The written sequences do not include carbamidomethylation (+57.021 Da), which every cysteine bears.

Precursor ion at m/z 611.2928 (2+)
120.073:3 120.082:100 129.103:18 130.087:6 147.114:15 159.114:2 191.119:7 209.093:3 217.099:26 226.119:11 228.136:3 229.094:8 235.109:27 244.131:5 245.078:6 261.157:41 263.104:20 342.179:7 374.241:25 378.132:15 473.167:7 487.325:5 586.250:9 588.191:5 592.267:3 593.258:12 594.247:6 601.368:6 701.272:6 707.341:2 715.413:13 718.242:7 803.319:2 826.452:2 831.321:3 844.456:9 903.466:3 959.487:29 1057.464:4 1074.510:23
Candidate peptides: {"FDDENNIINK": "confident"}
Modified residues: none; Chemical formula: C52H80N14O20; Theoretical neutral mass: 1220.5673 Da; Precursor error: +3.0 ppm; Intensity explained: 79%; Cleavages seen: 9 of 9; From protein: EARP and GARP complex-interacting protein 1 (EIPR1, Q53HC9); Position in protein: 48-57; Precursor neutral mass: 1220.571 Da
Annotation: y1 at 147.114, y2 at 261.157, y3 at 374.241, y4 at 487.325, y5 at 601.368, y6 at 715.413, y7 at 844.456, y8 at 959.487, y9 at 1074.510, b2 at 263.104, b3 at 378.132, y1-18 at 129.103, y1-17 at 130.087, y2-17 at 244.131, y7-18 at 826.452, b7-17 at 831.321, b9-18 at 1057.464, a2 at 235.109, int(NI) at 228.136, int(NN) at 229.094, int(DE) at 245.078, int(NNI) at 342.179, int(DENN) at 473.167, imm(F) at 120.082

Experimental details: Species: Homo sapiens. The fragments were produced by HCD.